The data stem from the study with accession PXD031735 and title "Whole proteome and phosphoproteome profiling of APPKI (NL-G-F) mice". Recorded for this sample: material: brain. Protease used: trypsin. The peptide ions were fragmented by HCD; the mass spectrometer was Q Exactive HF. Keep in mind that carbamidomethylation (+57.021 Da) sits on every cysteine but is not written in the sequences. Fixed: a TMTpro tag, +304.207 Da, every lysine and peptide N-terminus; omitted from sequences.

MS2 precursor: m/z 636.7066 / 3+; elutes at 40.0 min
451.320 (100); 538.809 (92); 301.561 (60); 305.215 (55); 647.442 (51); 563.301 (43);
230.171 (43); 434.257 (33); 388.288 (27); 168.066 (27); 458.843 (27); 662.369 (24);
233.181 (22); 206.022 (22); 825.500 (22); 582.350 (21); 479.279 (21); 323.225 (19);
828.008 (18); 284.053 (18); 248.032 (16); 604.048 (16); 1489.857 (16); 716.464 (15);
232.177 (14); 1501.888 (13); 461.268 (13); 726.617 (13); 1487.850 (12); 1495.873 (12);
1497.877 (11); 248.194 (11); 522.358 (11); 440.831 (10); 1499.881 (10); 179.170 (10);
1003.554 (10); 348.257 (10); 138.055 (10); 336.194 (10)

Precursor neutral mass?
1907.098 Da, the result of (m/z minus 1.00728) times 3.

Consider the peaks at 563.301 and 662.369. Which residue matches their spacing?
The residue mass of valine (V) is 99.068, which matches the gap of 99.068.

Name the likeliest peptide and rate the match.
EEVKS[Phospho]PVK (near certain)

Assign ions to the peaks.
intact tag	305.215
b1	434.257
y1	451.320
b2	563.301
b5-H3PO4++	582.350
precursor-H3PO4+++	604.048
y3	647.442
b3	662.369
y4-H3PO4	716.464

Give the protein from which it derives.
Neurofilament heavy polypeptide (Nefh, P19246), residues 884 to 891.

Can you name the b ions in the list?
b1, b2 and b3.